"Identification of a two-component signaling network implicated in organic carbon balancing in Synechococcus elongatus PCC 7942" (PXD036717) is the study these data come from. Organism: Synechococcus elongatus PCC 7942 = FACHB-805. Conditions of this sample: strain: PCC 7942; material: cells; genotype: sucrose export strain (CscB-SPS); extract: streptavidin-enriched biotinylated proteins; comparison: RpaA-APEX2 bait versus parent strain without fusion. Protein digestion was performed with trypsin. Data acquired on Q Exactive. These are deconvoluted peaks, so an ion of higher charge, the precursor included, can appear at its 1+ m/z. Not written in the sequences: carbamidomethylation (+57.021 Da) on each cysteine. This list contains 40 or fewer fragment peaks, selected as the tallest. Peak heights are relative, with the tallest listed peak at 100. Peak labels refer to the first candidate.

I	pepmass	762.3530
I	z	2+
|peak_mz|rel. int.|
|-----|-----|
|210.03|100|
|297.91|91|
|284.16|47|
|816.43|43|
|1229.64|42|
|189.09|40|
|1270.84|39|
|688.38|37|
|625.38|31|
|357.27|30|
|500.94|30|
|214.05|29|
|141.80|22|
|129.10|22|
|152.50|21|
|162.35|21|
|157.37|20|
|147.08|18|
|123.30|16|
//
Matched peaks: y6 = 688.38, y7 = 816.43, y11 = 1229.64
Best hit: M[+15.9949]M[+15.9949]GDQLQSVQQAR [high]
PTMs: oxidation on M1 and oxidation on M2 | Monoisotopic mass: 1522.6868 Da | Protein: Elongation factor EF-G (Synpcc7942_2082, Q31LF7) | Residues: 325-337 | Protein's organism: Synechococcus elongatus | Precursor neutral mass: 1522.691 Da